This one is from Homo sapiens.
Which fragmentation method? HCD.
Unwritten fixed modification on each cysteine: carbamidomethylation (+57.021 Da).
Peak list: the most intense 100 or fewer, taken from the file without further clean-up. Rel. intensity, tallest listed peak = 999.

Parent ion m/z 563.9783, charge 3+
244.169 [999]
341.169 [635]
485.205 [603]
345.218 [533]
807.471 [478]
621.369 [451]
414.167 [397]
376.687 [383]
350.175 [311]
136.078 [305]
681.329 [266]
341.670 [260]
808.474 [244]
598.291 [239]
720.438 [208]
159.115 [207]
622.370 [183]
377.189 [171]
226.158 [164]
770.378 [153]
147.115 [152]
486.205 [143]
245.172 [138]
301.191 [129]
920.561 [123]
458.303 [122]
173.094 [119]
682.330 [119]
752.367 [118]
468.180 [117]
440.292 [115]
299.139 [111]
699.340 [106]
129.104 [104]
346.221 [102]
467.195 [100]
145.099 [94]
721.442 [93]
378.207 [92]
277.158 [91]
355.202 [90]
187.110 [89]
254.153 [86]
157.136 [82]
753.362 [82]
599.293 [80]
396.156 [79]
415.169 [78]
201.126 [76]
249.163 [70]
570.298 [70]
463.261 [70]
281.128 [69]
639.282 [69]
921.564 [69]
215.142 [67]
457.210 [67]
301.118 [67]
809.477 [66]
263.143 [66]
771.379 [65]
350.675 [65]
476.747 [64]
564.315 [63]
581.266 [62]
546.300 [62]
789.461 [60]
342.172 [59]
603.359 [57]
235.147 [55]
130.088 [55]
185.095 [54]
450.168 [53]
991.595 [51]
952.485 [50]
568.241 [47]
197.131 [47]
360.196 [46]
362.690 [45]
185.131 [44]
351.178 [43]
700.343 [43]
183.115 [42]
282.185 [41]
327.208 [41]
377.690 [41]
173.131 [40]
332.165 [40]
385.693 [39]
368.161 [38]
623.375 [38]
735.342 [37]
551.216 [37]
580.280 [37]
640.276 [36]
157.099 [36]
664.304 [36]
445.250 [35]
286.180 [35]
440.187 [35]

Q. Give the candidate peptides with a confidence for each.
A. PSNDAITALSVYLTPK (99%)

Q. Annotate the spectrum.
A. 147.12 y1 +K; 244.17 y2 +P; 345.22 y3 +T; 458.30 y4 +L; 621.37 y5 +Y; 720.44 y6 +V; 807.47 y7 +S; 920.56 y8 +L; 991.60 y9 +A; 185.10 b2 +PS; 299.14 b3 +N; 414.17 b4 +D; 485.21 b5 +A; 598.29 b6 +I; 699.34 b7 +T; 770.38 b8 +A; 129.10 y1-18; 130.09 y1-17; 226.16 y2-18; 327.21 y3-18; 440.29 y4-18; 789.46 y7-18; 281.13 b3-18; 396.16 b4-18; 467.20 b5-18; 468.18 b5-17; 580.28 b6-18; 581.27 b6-17; 681.33 b7-18; 752.37 b8-18; 952.49 b10-18; 157.10 a2; 457.21 a5; 570.30 a6; 145.10 int. TA-28; 157.14 int. AI-28; 159.12 int. SV-28; 173.09 int. TA; 173.13 int. LS-28; 183.12 int. LS-18; 185.13 int. AI; 187.11 int. SV; 197.13 int. IT-18; 201.13 int. LS; 215.14 int. IT; 235.15 int. VY-28; 249.16 int. YL-28; 263.14 int. VY; 277.16 int. YL; 286.18 int. AIT; 301.12 int. NDA; 332.17 int. SVY-18; 350.18 int. SVY; 360.20 int. YLT-18; 378.21 int. YLT; 463.26 int. LSVY; 136.08 immonium Y; 245.17 y2 isotope; 346.22 y3 isotope; 351.18 int. SVY isotope; 415.17 b4 isotope; 486.21 b5 isotope; 599.29 b6 isotope; 622.37 y5 isotope; 623.38 y5 2nd isotope; 682.33 b7-18 isotope; 700.34 b7 isotope; 721.44 y6 isotope; 771.38 b8 isotope; 808.47 y7 isotope; 809.48 y7 2nd isotope; 921.56 y8 isotope

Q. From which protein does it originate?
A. BTB/POZ domain-containing protein KCTD3 (KCTD3, Q9Y597), residues 363 to 378.

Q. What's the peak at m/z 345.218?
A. It is y3 at m/z 345.218: the last 3 residues (TPK), charge 1+.

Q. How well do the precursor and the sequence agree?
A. The computed m/z is 563.9734; the error is therefore +8.6 ppm.